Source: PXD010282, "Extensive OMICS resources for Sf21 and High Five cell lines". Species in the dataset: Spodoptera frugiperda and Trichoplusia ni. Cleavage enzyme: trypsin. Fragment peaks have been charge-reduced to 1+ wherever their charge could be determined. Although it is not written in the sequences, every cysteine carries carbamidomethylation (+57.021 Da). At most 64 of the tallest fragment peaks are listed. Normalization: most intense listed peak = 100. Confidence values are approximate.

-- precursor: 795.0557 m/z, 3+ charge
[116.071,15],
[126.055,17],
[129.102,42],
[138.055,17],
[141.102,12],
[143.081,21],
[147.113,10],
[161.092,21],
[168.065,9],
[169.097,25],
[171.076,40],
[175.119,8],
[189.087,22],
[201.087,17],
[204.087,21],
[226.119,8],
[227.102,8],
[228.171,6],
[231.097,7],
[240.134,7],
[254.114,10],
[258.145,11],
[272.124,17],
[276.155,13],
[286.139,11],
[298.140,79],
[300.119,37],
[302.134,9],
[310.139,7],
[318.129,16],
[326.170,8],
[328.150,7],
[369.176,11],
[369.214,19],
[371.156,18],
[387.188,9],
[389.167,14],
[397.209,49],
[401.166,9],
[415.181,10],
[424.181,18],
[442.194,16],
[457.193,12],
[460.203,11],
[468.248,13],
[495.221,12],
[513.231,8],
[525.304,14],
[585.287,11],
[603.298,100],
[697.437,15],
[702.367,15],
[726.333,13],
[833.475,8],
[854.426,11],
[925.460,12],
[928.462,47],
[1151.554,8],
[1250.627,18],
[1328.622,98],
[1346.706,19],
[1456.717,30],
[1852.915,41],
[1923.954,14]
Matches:
1. STEAAAPAEVKPSSEPEVPTEEK (prob. 99%)
PTMs: none; Chemical formula: C101H163N25O41; Calculated monoisotopic mass: 2382.1438 Da; Precursor error: +0.6 ppm; Precursor neutral mass: 2382.145 Da; Cleavage: one end was not made by the enzyme
Ions assigned:
129.102 → y1-H2O+
141.102 → int. AP-CO
143.081 → int. AA
147.113 → y1+
161.092 → a2+
169.097 → int. AP
171.076 → b2-H2O+
189.087 → b2+
201.087 → int. EA
227.102 → int. EP
228.171 → int. VK
231.097 → int. TE
240.134 → int. AAP
254.114 → int. EAA-H2O
258.145 → y2-H2O+
272.124 → int. EAA
276.155 → y2+
298.140 → int. PAE
300.119 → b3-H2O+
302.134 → int. TEA
310.139 → int. PTE-H2O
318.129 → b3+
326.170 → int. PEV
328.150 → int. PTE
369.176 → int. APAE
371.156 → b4-H2O+
387.188 → y3-H2O+
389.167 → b4+
397.209 → int. PAEV
401.166 → int. PSSE
442.194 → b5-H2O+
457.193 → int. PTEE
460.203 → b5+
513.231 → b6-H2O+
525.304 → int. PAEVK
585.287 → y5-H2O+
603.298 → y5+
702.367 → y6+
928.462 → y8+
1328.622 → y12+
1456.717 → y13+
1852.915 → y17+
1923.954 → y18+